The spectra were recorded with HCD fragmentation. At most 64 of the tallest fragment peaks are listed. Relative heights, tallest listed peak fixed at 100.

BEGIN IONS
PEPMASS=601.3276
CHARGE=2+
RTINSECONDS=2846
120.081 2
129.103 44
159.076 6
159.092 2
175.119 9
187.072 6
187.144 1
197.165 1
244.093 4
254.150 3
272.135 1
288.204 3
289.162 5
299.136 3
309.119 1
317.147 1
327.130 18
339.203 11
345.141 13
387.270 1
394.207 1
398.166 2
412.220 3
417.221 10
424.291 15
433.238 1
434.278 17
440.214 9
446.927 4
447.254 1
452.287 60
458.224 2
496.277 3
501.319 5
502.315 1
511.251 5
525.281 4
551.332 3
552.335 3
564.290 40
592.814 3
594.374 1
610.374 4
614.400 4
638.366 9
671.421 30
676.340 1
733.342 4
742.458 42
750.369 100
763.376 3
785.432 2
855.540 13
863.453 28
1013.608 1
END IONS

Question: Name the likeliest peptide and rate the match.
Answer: [-17.0265]-QVKIWFQNR (prob. 0.99)

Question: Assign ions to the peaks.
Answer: 750.369 -> y5; 452.287 -> b4; 564.290 -> y4; 863.453 -> y6; 434.278 -> b4-H2O; 424.291 -> a4; 339.203 -> b3; 417.221 -> y3; 638.366 -> b5; 175.119 -> y1; 289.162 -> y2; 610.374 -> a5; 733.342 -> y5-NH3; 496.277 -> y7(2+); 592.814 -> prec-NH3(2+); 120.081 -> imm(F); 785.432 -> b6; 159.092 -> imm(W); 272.135 -> y2-NH3

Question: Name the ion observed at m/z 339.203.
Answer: The annotation at m/z 339.203 is b3, which stands for the first 3 residues (QVK), charge 1+.

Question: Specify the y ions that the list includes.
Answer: y1, y2, y3, y4, y5, y6 and y7.

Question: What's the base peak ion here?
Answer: The signal at m/z 750.369 is annotated y5: the last 5 residues (WFQNR), charge 1+.

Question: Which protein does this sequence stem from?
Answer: Homeobox protein GBX-1 (GBX1, Q14549), residues 304 to 312 (shared; other genes: 41).